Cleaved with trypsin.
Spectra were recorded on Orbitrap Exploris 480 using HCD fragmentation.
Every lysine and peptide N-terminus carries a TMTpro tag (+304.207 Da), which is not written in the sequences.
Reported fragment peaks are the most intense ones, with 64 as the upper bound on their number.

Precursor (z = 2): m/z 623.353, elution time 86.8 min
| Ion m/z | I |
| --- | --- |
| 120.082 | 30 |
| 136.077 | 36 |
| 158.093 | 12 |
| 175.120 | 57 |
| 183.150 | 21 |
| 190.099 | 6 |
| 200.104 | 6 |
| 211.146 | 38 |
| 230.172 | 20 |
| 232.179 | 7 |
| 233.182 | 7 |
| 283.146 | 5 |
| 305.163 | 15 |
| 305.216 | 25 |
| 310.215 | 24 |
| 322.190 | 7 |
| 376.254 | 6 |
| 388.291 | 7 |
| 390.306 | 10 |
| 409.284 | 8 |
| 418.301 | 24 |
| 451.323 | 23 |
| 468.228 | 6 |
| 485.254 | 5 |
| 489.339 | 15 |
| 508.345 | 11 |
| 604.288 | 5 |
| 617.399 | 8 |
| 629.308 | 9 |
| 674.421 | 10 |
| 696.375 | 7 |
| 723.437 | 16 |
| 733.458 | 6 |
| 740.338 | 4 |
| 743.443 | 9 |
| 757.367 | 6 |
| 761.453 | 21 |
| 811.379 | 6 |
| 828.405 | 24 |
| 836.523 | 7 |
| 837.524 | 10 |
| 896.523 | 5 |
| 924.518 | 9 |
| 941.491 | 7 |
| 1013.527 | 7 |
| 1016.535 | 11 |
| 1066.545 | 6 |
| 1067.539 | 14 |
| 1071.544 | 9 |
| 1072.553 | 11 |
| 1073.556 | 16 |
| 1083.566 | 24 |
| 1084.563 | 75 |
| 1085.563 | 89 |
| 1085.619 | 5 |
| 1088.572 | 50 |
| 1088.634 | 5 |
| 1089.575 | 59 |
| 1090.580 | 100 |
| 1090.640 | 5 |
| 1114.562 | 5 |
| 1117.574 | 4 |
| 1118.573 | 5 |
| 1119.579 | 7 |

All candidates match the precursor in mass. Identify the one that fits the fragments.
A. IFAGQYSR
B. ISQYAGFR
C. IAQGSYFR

Best fit: C
Matches among the b and y ions: 3 for A, 5 for B and 12 for C.

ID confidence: 99%
Explained peaks: 120.08: F immonium | 136.08: Y immonium | 158.09: y1-NH3 | 175.12: y1 | 305.16: y2-NH3 | 305.22: cleaved tag | 322.19: y2 | 390.31: a1 | 418.30: b1 | 468.23: y3-NH3 | 485.25: y3 | 489.34: b2 | 617.40: b3 | 629.31: y5 | 674.42: b4 | 733.46: a5 | 740.34: y6-NH3 | 743.44: b5-H2O | 757.37: y6 | 761.45: b5 | 811.38: y7-NH3 | 828.41: y7 | 896.52: a6 | 924.52: b6